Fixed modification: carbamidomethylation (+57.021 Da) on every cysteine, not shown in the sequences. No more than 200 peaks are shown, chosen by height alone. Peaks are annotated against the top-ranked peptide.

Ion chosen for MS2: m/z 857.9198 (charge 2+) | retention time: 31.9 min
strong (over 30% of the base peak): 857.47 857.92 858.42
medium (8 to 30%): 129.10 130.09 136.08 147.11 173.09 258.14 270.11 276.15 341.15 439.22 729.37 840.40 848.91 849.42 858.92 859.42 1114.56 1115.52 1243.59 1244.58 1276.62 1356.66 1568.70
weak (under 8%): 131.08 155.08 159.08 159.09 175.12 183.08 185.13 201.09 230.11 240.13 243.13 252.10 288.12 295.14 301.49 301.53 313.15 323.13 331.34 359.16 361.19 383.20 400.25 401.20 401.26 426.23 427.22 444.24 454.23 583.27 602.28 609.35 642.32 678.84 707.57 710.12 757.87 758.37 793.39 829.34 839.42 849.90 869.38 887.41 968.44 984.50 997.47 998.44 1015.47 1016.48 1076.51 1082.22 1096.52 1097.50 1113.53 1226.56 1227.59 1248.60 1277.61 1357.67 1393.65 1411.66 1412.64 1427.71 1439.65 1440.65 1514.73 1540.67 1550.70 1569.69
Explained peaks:
147.11,y1 +K
276.15,y2 +E
439.22,y3 +Y
602.28,y4 +Y
887.41,y6 +RE
1015.47,y7 +Q
1114.56,y8 +V
1243.59,y9 +E
1356.66,y10 +L
678.84,y10^2
1427.71,y11 +A
1514.73,y12 +S
757.87,y12^2
793.39,y13^2 +A
201.09,b2 +EA
288.12,b3 +S
359.16,b4 +A
984.50,b9
1113.53,b10 +E
1276.62,b11 +Y
1439.65,b12 +Y
1568.70,b13 +E
129.10,y1-H2O
130.09,y1-NH3
258.14,y2-H2O
997.47,y7-H2O
998.44,y7-NH3
1097.50,y8-NH3
1226.56,y9-NH3
183.08,b2-H2O
270.11,b3-H2O
341.15,b4-H2O
454.23,b5-H2O
583.27,b6-H2O
1096.52,b10-NH3
1550.70,b13-H2O
173.09,a2
848.91,precursor-H2O^2
131.08,internal-AS-CO
159.08,internal-AS
185.13,internal-AL
230.11,internal-ASA
243.13,internal-LE
401.20,internal-SALE
136.08,Y immonium
849.42,precursor-H2O^2 isotope
1357.67,y10 isotope
1440.65,b12 isotope
1569.69,b13 isotope
Likeliest peptide: EASALEVQREYYEK
Conf.: 99%
Also possible: none found
Modifications: none | Formula: C75H115N19O27 | Calculated mass: 1713.8210 Da | Matched intensity: 46% | Bonds covered: 13 of 13 | Protein: Pup--protein ligase (pafA, A0ABY6I4L8) | Protein positions: 272-285 | Organism: Streptomyces peucetius | Order not fixed by the main ion series: none

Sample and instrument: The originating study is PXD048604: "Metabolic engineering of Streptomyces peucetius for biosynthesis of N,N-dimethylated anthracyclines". The biological material was derived from Streptomyces peucetius subsp. caesius. Digestion of the proteins employed trypsin. Fragmentation was carried out by HCD, with Q Exactive HF as the instrument.